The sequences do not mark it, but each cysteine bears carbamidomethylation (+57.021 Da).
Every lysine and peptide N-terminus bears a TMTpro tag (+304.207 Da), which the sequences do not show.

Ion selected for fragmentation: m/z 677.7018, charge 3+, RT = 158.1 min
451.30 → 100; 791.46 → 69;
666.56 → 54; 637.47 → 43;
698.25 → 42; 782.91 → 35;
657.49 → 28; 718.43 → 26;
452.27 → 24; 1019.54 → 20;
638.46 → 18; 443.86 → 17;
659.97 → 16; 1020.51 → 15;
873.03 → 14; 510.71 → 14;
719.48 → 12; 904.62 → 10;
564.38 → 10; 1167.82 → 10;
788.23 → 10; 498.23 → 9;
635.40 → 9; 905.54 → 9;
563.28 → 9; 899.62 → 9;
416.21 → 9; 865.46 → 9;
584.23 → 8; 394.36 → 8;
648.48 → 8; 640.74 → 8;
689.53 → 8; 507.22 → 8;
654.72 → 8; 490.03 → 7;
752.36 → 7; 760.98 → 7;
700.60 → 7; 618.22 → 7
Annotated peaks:
y1 +K 451.30
y2 +W 637.47
y4 +NN 865.46
y5 2+ +F 507.22
y6 2+ +D 564.38
y8 2+ +SV 657.49
b3 +NWL 718.43
b5 +SV 904.62
b6 +D 1019.54
b6 2+ 510.71
b7 2+ +F 584.23
b8 2+ +N 640.74
b9 2+ +N 698.25
y8-H2O 2+ 648.48
b5-H2O 2+ 443.86
y1 isotope 452.27
y2 isotope 638.46
b3 isotope 719.48
b6 isotope 1020.51
Candidates, best first: {"NWLSVDFNNWK": "confident, 99%"}
Modified residues: only the fixed ones; Formula: C83[13C]14H141N19[15N]4O24; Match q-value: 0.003; From protein: Prostaglandin E synthase 3 (PTGES3, Q15185); Location: 97-107; Species: Homo sapiens; Precursor neutral mass: 2030.084 Da; Residues whose order the peaks leave open: N1-L3, S4-V5

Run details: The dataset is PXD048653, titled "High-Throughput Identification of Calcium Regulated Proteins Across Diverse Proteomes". Sample from Homo sapiens. Sample details: strain: HEK293T; material: cell lysate, soluble fraction after heating; treatment: thermal gradient 42-62 °C (PISA); fraction: 3. Protease for the digest: trypsin. The peptide ions were fragmented by CID; the mass spectrometer was Orbitrap Eclipse. Low-resolution MS/MS; allow 0.5 m/z on fragment masses.